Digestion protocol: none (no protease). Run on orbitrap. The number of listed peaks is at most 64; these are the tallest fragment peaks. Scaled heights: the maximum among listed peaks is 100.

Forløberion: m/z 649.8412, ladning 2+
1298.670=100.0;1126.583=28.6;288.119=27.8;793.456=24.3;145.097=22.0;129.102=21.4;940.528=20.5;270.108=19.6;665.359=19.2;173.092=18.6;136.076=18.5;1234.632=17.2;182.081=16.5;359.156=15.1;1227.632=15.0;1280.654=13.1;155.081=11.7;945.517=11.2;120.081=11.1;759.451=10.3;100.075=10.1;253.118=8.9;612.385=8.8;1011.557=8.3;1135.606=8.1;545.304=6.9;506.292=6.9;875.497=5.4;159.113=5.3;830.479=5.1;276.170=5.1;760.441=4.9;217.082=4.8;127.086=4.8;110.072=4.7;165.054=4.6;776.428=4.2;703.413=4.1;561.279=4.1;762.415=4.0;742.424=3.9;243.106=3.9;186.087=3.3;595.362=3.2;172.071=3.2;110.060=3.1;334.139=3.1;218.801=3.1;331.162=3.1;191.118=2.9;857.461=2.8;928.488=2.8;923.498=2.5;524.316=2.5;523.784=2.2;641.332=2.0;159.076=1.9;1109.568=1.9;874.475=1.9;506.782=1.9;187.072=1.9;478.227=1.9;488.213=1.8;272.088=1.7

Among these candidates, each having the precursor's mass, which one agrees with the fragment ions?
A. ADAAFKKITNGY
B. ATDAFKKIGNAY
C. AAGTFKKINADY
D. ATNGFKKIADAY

B fits best.

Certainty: confident
Fragment assignments:
y1: 182.081
y2: 253.118
y6: 665.359
y7: 793.456
y8: 940.528
y9: 1011.557
y10: 1126.583
y11: 1227.632
b2: 173.092
b3: 288.119
b4: 359.156
b7: 762.415
b8: 875.497
b10++: 523.784
y7-NH3: 776.428
y8-NH3: 923.498
y10-NH3: 1109.568
b2-H2O: 155.081
b3-H2O: 270.108
b5-H2O: 488.213
a2: 145.097
a4: 331.162
p-NH3++: 641.332
p: 1298.670
int. DA-CO: 159.076
int. GN: 172.071
int. NA: 186.087
int. DA: 187.072
int. TD: 217.082
int. GNA: 243.106
int. FK: 276.170
int. DAF: 334.139
F immonium: 120.081
Y immonium: 136.076